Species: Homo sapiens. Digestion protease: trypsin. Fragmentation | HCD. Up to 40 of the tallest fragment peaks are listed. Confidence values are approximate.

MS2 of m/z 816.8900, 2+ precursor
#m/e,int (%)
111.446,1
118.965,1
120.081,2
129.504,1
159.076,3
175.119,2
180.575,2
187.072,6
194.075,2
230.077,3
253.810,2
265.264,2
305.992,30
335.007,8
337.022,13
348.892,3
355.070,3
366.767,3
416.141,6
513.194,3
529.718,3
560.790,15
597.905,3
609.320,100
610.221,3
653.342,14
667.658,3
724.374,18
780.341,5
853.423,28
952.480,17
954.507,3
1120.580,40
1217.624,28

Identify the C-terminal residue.
R (arginine).

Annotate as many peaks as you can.
175.119 = y1 | 653.342 = y5 | 724.374 = y6 | 853.423 = y7 | 952.480 = y8 | 1120.580 = y10 | 560.790 = y10²⁺ | 1217.624 = y11 | 609.320 = y11²⁺ | 187.072 = b2 | 416.141 = b4 | 513.194 = b5 | 780.341 = b8 | 159.076 = a2 | 230.077 = ND internal | 120.081 = imm. F

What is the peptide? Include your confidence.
{"GENDPPAVEAPFSFR": 0.99}

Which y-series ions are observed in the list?
y1, y5, y6, y7, y8, y10 and y11.